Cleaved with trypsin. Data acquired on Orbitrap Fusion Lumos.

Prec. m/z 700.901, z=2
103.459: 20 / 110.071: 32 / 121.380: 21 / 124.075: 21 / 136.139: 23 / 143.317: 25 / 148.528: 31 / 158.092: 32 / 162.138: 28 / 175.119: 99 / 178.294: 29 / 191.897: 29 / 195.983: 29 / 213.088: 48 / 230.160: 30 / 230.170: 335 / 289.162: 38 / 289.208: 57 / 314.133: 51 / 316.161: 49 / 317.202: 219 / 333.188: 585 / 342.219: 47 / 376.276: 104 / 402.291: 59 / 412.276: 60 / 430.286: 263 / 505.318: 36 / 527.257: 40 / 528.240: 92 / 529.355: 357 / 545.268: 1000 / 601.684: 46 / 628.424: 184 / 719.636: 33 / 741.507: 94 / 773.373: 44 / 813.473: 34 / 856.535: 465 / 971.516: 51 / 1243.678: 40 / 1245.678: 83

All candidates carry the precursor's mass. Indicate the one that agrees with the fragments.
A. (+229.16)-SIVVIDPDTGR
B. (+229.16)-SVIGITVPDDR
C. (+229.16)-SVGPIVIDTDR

A, namely (+229.16)-SIVVIDPDTGR. Matched b and y ions per candidate: 11 for A, 3 for B and 2 for C.

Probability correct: 99%
Ions assigned:
y1-NH3: 158.092
y1: 175.119
int(DP): 213.088
cleaved tag: 230.170
a1: 289.208
int(PDT): 314.133
y3-NH3: 316.161
b1: 317.202
y3: 333.188
a2: 402.291
b2-H2O: 412.276
b2: 430.286
y5-H2O: 527.257
y5-NH3: 528.240
b3: 529.355
y5: 545.268
b4: 628.424
b5: 741.507
y7: 773.373
b6: 856.535
y9: 971.516